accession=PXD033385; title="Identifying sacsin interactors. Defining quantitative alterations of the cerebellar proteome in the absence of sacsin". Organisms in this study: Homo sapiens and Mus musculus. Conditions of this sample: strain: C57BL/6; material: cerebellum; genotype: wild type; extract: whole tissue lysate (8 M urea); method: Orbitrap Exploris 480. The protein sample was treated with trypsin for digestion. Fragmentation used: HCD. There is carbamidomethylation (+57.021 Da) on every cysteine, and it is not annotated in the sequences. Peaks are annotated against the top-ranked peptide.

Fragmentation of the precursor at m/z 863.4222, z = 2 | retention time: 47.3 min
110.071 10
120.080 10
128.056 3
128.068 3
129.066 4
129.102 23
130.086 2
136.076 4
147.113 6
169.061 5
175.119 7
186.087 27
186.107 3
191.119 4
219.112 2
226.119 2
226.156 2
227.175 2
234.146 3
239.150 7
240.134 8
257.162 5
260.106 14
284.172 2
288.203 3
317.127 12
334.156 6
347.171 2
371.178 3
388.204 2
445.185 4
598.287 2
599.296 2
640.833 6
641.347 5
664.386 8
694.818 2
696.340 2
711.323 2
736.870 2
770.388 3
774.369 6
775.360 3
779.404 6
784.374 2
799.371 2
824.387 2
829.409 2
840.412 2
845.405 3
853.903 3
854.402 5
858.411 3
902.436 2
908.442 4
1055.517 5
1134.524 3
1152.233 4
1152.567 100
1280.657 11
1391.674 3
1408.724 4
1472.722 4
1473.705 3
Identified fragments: imm F (120.080); b2-NH3 (169.061); y1 (175.119); b2 (186.087); internal FA-CO (191.119); internal FA (219.112); internal KP (226.156); internal QK (257.162); internal QM (260.106); y2 (288.203); b3 (317.127); internal MQK (388.204); b4 (445.185); y11 2+ (640.833); y6 (664.386); y12-NH3 2+ (696.340); y13 2+ (770.388); y7 (779.404); precursor-NH3 2+ (854.402); y8 (908.442); y9 (1055.517); y10 (1152.567); y11 (1280.657); y12-NH3 (1391.674); y12 (1408.724)
Proposed peptide: GQMQKPFEDASFALR isolated at M+1 [highly likely]
PTMs: none
Formula: C76H117N21O23S
Share of listed intensity explained: 63%
Residues the ladder does not order: G1-Q2, A10-A13